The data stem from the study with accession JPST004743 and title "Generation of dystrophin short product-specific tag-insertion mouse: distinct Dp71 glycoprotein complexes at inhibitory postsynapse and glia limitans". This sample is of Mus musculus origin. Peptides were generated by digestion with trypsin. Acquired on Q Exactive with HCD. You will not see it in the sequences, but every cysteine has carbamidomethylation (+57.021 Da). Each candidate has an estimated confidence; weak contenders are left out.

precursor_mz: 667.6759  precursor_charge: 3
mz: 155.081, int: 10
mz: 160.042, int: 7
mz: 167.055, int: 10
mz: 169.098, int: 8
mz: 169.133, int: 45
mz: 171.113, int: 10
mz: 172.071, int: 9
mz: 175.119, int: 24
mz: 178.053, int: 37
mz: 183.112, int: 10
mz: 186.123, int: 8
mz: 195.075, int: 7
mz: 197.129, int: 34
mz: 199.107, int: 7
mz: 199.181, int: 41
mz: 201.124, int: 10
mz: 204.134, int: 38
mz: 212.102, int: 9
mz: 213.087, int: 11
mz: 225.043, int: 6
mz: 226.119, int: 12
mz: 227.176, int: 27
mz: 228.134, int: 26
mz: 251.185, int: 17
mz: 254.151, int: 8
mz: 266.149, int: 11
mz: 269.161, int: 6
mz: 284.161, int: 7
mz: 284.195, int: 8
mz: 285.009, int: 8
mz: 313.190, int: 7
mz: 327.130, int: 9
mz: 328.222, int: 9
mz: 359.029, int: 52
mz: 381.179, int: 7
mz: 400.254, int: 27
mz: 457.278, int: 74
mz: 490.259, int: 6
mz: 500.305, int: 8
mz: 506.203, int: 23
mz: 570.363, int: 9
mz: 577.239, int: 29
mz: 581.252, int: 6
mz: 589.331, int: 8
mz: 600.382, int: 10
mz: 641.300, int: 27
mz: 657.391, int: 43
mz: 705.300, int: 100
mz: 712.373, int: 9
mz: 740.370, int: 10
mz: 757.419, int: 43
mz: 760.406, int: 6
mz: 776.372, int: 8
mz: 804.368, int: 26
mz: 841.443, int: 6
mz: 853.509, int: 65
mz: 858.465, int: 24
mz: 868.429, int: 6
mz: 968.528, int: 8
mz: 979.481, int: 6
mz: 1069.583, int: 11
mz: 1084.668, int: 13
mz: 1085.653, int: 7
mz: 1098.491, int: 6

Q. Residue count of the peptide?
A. 19 amino acid residues.

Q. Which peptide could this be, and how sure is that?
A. RM(+15.99)SDAQVQTDPVSIGPVGK
Confidence in the match: secure, 99%

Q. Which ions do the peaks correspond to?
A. y2-H2O 186.123, y2 204.134, GPV internal 254.151, PVS-H2O internal 266.149, PVS internal 284.161, y4 400.254, y5 457.278, b4 506.203, y6 570.363, b5 577.239, b6-CH4SO 641.300, y7 657.391, b6 705.300, b7-CH4SO 740.370, a7 776.372, b7 804.368, y9 853.509, b8-CH4SO 868.429, y10 968.528, y11 1069.583

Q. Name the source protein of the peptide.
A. Breast carcinoma-amplified sequence 1 homolog (Bcas1, Q80YN3), residues 613 to 631.

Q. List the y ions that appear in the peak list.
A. y2, y4, y5, y6, y7, y9, y10 and y11.